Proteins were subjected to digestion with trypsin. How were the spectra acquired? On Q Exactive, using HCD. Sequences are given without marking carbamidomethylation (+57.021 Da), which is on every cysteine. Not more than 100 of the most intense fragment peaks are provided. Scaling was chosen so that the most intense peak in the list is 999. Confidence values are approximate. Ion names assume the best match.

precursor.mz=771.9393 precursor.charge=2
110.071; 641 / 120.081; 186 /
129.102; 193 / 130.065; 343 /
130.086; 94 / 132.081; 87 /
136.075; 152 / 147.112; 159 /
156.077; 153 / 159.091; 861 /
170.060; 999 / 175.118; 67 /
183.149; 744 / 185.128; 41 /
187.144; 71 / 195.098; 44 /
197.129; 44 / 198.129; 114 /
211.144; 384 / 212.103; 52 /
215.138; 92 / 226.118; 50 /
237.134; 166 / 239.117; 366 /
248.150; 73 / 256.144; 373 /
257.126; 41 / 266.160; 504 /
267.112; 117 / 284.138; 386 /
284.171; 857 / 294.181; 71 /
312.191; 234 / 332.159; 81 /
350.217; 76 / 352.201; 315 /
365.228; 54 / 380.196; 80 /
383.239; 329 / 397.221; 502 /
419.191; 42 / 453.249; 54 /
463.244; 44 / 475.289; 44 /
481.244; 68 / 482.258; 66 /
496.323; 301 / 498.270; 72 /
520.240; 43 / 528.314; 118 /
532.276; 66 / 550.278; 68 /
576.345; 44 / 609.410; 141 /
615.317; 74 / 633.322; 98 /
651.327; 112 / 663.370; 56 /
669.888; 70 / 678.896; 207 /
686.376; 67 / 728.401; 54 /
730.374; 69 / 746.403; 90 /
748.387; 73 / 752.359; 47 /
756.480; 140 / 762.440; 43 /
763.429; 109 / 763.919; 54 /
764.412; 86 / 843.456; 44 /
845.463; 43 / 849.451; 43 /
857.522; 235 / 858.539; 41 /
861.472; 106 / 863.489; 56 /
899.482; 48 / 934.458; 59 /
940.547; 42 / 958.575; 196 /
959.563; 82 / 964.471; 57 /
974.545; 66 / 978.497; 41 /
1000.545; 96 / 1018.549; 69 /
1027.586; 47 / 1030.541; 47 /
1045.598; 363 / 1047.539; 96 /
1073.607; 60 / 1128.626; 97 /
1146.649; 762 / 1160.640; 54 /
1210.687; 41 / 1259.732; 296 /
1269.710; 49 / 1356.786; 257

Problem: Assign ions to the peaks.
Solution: 147.112 is y1 +K | 284.171 is y2 +H | 383.239 is y3 +V | 496.323 is y4 +L | 609.410 is y5 +I | 756.480 is y6 +F | 857.522 is y7 +T | 958.575 is y8 +T | 1045.598 is y9 +S | 1146.649 is y10 +T | 1259.732 is y11 +I | 1356.786 is y12 +P | 678.896 is y12 2+ | 284.138 is b2 +WP | 397.221 is b3 +I | 498.270 is b4 +T | 934.458 is b8 | 1047.539 is b9 +I | 1160.640 is b10 +L | 129.102 is y1-H2O | 130.086 is y1-NH3 | 266.160 is y2-H2O | 365.228 is y3-H2O | 1027.586 is y9-H2O | 669.888 is y12-H2O 2+ | 256.144 is a2 | 763.429 is precursor-NH3 2+ | 183.149 is internal-PI-CO | 187.144 is internal-IT-CO | 197.129 is internal-IT-H2O | 211.144 is internal-PI | 215.138 is internal-IT | 237.134 is internal-VH | 294.181 is internal-PIT-H2O | 312.191 is internal-PIT | 350.217 is internal-LVH | 475.289 is internal-TFIL | 110.071 is imm. H | 120.081 is imm. F | 159.091 is imm. W

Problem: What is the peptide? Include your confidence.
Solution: WPITSTTFILVHK
P(correct): 99%
Not ruled out: n/a

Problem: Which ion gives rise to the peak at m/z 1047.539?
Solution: The identity of the m/z 1047.539 peak is b9: the first 9 residues (WPITSTTFI), charge 1+.